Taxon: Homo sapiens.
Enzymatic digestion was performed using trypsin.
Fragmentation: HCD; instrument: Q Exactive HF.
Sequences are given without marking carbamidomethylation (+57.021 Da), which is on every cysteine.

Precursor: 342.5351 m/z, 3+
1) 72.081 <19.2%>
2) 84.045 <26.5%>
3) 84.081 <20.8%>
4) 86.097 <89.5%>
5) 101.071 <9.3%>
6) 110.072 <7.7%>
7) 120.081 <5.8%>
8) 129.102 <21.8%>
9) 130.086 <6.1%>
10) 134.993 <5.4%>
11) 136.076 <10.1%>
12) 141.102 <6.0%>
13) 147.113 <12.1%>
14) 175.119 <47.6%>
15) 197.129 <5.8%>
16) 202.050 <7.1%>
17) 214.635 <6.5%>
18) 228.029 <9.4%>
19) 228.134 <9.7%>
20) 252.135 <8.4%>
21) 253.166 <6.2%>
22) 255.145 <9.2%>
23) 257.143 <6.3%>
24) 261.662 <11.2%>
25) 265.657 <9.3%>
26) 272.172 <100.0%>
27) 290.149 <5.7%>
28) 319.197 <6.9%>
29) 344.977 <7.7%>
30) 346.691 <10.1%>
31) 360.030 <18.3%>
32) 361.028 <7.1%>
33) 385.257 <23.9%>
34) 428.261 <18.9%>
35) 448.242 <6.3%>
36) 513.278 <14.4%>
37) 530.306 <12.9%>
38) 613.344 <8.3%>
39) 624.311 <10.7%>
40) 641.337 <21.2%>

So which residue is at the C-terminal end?
Arginine, symbol R.

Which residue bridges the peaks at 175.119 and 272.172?
The match is proline (P): gap 97.053, residue mass 97.053.

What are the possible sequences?
LRENQLPR, 98%

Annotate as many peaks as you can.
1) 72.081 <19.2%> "unknown"
2) 84.045 <26.5%> "immonium E-H2O"
3) 84.081 <20.8%> "unknown"
4) 86.097 <89.5%> "immonium L/I"
5) 101.071 <9.3%> "immonium Q"
6) 110.072 <7.7%> "unknown"
7) 120.081 <5.8%> "unknown"
8) 129.102 <21.8%> "unknown"
9) 130.086 <6.1%> "unknown"
10) 134.993 <5.4%> "unknown"
11) 136.076 <10.1%> "unknown"
12) 141.102 <6.0%> "unknown"
13) 147.113 <12.1%> "unknown"
14) 175.119 <47.6%> "y1+"
15) 197.129 <5.8%> "unknown"
16) 202.050 <7.1%> "unknown"
17) 214.635 <6.5%> "unknown"
18) 228.029 <9.4%> "unknown"
19) 228.134 <9.7%> "unknown"
20) 252.135 <8.4%> "unknown"
21) 253.166 <6.2%> "b2-NH3+"
22) 255.145 <9.2%> "y2-NH3+"
23) 257.143 <6.3%> "b4++"
24) 261.662 <11.2%> "unknown"
25) 265.657 <9.3%> "unknown"
26) 272.172 <100.0%> "y2+"
27) 290.149 <5.7%> "unknown"
28) 319.197 <6.9%> "unknown"
29) 344.977 <7.7%> "unknown"
30) 346.691 <10.1%> "unknown"
31) 360.030 <18.3%> "unknown"
32) 361.028 <7.1%> "unknown"
33) 385.257 <23.9%> "y3+"
34) 428.261 <18.9%> "unknown"
35) 448.242 <6.3%> "y7-NH3++"
36) 513.278 <14.4%> "b4+"
37) 530.306 <12.9%> "unknown"
38) 613.344 <8.3%> "a5+"
39) 624.311 <10.7%> "b5-NH3+"
40) 641.337 <21.2%> "b5+"

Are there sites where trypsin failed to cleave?
1; cleavage was missed after R2.